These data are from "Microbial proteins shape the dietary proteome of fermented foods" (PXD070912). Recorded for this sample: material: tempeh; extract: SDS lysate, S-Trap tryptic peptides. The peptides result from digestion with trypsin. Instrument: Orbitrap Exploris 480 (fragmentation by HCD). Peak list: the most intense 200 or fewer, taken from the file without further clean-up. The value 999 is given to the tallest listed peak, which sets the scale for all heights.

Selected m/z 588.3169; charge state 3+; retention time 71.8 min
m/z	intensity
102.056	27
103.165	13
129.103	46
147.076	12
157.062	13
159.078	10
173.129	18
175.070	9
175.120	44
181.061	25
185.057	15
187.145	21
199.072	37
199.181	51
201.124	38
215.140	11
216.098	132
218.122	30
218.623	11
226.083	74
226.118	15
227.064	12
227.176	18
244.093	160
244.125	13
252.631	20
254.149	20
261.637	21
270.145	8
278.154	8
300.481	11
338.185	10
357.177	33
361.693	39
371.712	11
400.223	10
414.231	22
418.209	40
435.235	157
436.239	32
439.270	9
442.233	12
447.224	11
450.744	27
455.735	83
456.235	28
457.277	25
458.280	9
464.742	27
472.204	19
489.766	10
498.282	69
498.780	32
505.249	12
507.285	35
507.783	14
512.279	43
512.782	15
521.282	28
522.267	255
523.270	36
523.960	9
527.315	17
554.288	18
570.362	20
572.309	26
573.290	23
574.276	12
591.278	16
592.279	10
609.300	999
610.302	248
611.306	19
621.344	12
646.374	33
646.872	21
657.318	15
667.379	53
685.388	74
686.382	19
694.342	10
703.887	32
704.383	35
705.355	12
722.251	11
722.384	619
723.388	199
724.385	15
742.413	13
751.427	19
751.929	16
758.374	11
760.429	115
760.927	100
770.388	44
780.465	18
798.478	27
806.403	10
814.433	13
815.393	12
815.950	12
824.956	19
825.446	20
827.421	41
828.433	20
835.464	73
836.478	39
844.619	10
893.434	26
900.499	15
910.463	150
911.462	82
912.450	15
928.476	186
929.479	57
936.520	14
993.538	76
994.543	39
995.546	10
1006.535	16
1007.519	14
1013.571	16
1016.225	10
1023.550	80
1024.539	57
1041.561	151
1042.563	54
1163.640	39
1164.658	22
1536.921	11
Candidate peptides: {"NELDKGIGTIISSPYR": "very high, 99%"}
Modified residues: none
Theoretical neutral mass: 1761.9261 Da
Error: +1.6 ppm
Intensity explained: 82%
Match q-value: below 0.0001
Measured neutral mass: 1761.929 Da
Ion assignments: 102.06 -> E immonium, 147.08 -> int(SS-CO), 157.06 -> int(SS-H2O), 159.08 -> int(GT), 173.13 -> int(IS-CO), 175.07 -> int(SS), 175.12 -> y1, 187.15 -> int(TI-CO), 199.18 -> int(II-CO), 201.12 -> int(IS), 215.14 -> int(TI), 216.10 -> a2, 218.12 -> y3++, 218.62 -> y3++ isotope, 226.08 -> b2-H2O, 227.06 -> b2-NH3, 227.18 -> int(II), 244.09 -> b2, 252.63 -> y4-H2O++, 261.64 -> y4++, 338.19 -> y2, 357.18 -> b3, 361.69 -> y6++, 418.21 -> y3-NH3, 435.24 -> y3, 436.24 -> y3 isotope, 455.74 -> b9-H2O++, 456.24 -> b9-H2O++ isotope, 464.74 -> b9++, 472.20 -> b4, 507.29 -> y14+++, 512.28 -> b10-H2O++, 512.78 -> b10-H2O++ isotope, 521.28 -> b10++, 522.27 -> y4, 523.27 -> y4 isotope, 609.30 -> y5, 610.30 -> y5 isotope, 611.31 -> y5 2nd isotope, 621.34 -> b12++, 646.37 -> y12++, 646.87 -> y12++ isotope, 657.32 -> b6, 703.89 -> y13++, 704.38 -> y13++ isotope, 705.36 -> y6-NH3, 722.38 -> y6, 723.39 -> y6 isotope, 724.39 -> y6 2nd isotope, 751.43 -> y14-H2O++, 751.93 -> y14-H2O++ isotope, 760.43 -> y14++, 760.93 -> y14++ isotope, 815.95 -> y15-H2O++, 824.96 -> y15++, 827.42 -> b8, 835.46 -> y7, 910.46 -> b9-H2O, 911.46 -> b9-H2O isotope, 928.48 -> b9, 929.48 -> b9 isotope, 936.52 -> y8, 993.54 -> y9, 994.54 -> y9 isotope, 995.55 -> y9 2nd isotope, 1013.57 -> a10, 1023.55 -> b10-H2O, 1024.54 -> b10-NH3, 1041.56 -> b10, 1042.56 -> b10 isotope, 1163.64 -> y11